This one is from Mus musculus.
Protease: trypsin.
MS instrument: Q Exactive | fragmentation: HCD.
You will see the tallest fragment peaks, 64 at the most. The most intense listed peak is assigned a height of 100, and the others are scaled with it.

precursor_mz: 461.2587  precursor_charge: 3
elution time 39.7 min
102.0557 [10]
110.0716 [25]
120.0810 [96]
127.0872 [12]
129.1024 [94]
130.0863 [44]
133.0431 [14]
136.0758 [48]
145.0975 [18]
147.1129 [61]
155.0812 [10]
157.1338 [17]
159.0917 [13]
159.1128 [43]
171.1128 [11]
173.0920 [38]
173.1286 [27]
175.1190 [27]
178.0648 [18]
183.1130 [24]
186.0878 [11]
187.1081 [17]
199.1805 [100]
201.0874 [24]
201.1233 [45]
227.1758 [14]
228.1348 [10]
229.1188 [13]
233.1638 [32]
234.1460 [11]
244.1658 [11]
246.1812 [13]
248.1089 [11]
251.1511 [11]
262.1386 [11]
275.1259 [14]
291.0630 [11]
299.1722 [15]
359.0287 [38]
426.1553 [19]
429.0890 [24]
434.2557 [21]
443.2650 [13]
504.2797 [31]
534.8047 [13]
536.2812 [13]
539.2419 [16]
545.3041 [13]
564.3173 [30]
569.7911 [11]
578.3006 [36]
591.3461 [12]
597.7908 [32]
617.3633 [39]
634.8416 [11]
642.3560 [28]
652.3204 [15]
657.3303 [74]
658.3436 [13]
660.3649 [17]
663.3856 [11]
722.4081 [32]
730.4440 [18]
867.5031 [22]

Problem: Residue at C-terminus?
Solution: Lysine, K.

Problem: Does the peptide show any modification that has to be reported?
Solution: Yes. Reportable: carbamidomethylation on C3.

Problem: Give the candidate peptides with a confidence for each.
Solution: LIC[Carbamidomethyl]QHIISGNVK, 0.99

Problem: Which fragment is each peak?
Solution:
| m/z | ion |
|---|---|
| 110.0716 | imm H |
| 129.1024 | y1-18 |
| 130.0863 | y1-17 |
| 133.0431 | imm C(cam) |
| 147.1129 | y1 |
| 199.1805 | a2 |
| 227.1758 | b2 |
| 246.1812 | y2 |
| 426.1553 | int(C[Carbamidomethyl]QH) |
| 434.2557 | y8^2+ |
| 504.2797 | y5 |
| 539.2419 | int(IC[Carbamidomethyl]QH) |
| 569.7911 | y10-17^2+ |
| 578.3006 | y10^2+ |
| 617.3633 | y6 |
| 634.8416 | y11^2+ |
| 652.3204 | b5 |
| 730.4440 | y7 |
| 867.5031 | y8 |

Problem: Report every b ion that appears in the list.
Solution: b2 and b5.

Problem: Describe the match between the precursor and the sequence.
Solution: The computed m/z is 461.2589; the error is therefore -0.4 ppm.

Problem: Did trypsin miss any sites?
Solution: Missed sites: 0.

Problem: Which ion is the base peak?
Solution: At m/z 199.1805 the ion is a2, which denotes the first 2 residues (LI), charge 1+, minus CO.